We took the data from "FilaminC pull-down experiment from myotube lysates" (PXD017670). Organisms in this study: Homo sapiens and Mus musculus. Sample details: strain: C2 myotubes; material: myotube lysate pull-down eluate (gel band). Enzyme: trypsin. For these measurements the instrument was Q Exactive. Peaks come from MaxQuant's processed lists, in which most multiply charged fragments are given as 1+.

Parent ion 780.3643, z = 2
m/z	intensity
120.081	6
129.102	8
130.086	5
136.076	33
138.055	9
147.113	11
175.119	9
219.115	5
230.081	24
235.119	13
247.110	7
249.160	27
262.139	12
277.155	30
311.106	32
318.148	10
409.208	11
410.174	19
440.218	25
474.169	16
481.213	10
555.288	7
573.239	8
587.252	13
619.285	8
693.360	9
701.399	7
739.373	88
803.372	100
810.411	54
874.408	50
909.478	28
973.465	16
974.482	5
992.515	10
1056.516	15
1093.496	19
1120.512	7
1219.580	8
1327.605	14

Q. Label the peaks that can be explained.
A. 175.119 -> y1, 619.285 -> y5, 803.372 -> y7, 874.408 -> y8, 1120.512 -> y10, 277.155 -> b2, 440.218 -> b3, 587.252 -> b4, 555.288 -> y5-CH4SO, 739.373 -> y7-CH4SO, 810.411 -> y8-CH4SO, 909.478 -> y9-CH4SO, 1056.516 -> y10-CH4SO, 1219.580 -> y11-CH4SO, 693.360 -> b6-CH4SO, 249.160 -> a2, 219.115 -> internal M[+15.9949]V-CO, 247.110 -> internal M[+15.9949]V, 311.106 -> internal YM[+15.9949], 318.148 -> internal M[+15.9949]VA, 410.174 -> internal YM[+15.9949]V, 474.169 -> internal YYM[+15.9949], 481.213 -> internal YM[+15.9949]VA, 573.239 -> internal YYM[+15.9949]V, 136.076 -> immonium Y

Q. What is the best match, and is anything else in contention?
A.
* IYYM[+15.9949]VAPSPEAM[+15.9949]R (0.99)

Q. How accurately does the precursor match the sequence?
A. Theoretical m/z 780.3653; mass error -1.2 ppm.

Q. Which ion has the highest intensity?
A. That's y7 at m/z 803.372, in other words the last 7 residues (PSPEAMR), charge 1+.